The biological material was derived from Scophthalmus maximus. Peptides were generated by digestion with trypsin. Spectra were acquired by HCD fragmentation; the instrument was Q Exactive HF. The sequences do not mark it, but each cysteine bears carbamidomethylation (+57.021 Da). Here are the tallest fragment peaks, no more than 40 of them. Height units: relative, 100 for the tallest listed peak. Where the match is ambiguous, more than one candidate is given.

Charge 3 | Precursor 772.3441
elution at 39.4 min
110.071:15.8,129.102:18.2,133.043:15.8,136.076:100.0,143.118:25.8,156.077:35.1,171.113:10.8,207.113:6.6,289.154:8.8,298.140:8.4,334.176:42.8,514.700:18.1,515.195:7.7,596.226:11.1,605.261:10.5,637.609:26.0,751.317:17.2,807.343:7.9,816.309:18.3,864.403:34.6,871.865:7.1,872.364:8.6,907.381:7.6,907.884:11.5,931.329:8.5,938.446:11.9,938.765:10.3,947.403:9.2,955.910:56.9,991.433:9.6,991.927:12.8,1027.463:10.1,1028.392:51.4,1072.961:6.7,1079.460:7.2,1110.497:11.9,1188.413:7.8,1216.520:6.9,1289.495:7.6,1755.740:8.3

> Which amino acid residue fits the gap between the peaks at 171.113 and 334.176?
The gap amounts to 163.063; the matching residue is tyrosine (Y) at residue mass 163.063.

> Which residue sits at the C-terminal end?
Histidine (H).

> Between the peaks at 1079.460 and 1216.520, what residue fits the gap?
Difference 137.060, in line with histidine (H) (residue mass 137.059).

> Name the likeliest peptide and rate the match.
GIYAPAEYSFHCQSVSSFQH [very strong]

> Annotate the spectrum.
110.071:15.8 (immonium H),129.102:18.2 (none),133.043:15.8 (immonium C(cam)),136.076:100.0 (immonium Y),143.118:25.8 (a2),156.077:35.1 (y1),171.113:10.8 (b2),207.113:6.6 (none),289.154:8.8 (none),298.140:8.4 (int(PAE)),334.176:42.8 (b3),514.700:18.1 (none),515.195:7.7 (none),596.226:11.1 (none),605.261:10.5 (none),637.609:26.0 (none),751.317:17.2 (none),807.343:7.9 (y13++),816.309:18.3 (none),864.403:34.6 (none),871.865:7.1 (y14++),872.364:8.6 (y14++ isotope),907.381:7.6 (y15++),907.884:11.5 (y15++ isotope),931.329:8.5 (none),938.446:11.9 (none),938.765:10.3 (none),947.403:9.2 (y16-NH3++),955.910:56.9 (y16++),991.433:9.6 (y17++),991.927:12.8 (y17++ isotope),1027.463:10.1 (none),1028.392:51.4 (none),1072.961:6.7 (y18++),1079.460:7.2 (y9),1110.497:11.9 (none),1188.413:7.8 (none),1216.520:6.9 (y10),1289.495:7.6 (none),1755.740:8.3 (none)

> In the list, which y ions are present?
y1, y9, y10, y13, y14, y15, y16, y17 and y18.

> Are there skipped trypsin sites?
Missed cleavages: none.